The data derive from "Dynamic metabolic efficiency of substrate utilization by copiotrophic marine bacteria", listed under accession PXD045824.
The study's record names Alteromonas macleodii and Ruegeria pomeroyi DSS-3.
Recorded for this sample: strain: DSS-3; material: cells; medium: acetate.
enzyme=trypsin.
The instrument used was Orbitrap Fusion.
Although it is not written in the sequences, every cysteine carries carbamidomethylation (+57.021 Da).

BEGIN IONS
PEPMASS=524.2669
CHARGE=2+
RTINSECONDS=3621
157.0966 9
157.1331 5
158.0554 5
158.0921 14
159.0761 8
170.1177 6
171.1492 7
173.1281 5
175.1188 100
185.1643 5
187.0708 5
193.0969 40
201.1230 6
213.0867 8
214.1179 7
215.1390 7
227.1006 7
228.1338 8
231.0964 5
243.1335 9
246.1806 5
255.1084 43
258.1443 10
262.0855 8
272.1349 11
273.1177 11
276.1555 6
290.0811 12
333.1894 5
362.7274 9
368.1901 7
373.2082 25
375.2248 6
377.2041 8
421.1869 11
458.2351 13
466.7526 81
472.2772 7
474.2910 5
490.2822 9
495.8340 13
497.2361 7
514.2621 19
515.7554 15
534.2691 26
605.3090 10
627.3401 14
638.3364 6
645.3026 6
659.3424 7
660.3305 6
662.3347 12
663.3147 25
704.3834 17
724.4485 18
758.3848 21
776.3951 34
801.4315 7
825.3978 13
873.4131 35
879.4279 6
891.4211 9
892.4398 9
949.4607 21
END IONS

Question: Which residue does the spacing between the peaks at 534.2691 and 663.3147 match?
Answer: Taking the difference yields 129.0456, in agreement with glutamate (E), residue mass 129.0426.

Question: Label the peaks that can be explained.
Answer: y1-NH3 at 158.0921 | y1 at 175.1188 | int. LE-CO at 215.1390 | int. LE at 243.1335 | b2-NH3 at 255.1084 | b2 at 272.1349 | y2-NH3 at 273.1177 | b3-NH3 at 368.1901 | y3 at 421.1869 | y7-NH3++ at 458.2351 | y7++ at 466.7526 | b4-NH3 at 497.2361 | b4 at 514.2621 | prec-NH3++ at 515.7554 | y4 at 534.2691 | b5 at 627.3401 | y5-H2O at 645.3026 | y5 at 663.3147 | b6 at 758.3848 | y6 at 776.3951 | b7 at 873.4131

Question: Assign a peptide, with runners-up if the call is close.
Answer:
* DRLELMDR - 0.99

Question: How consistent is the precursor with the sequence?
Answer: The calculated m/z comes out at 524.2662, for an error of +1.3 ppm.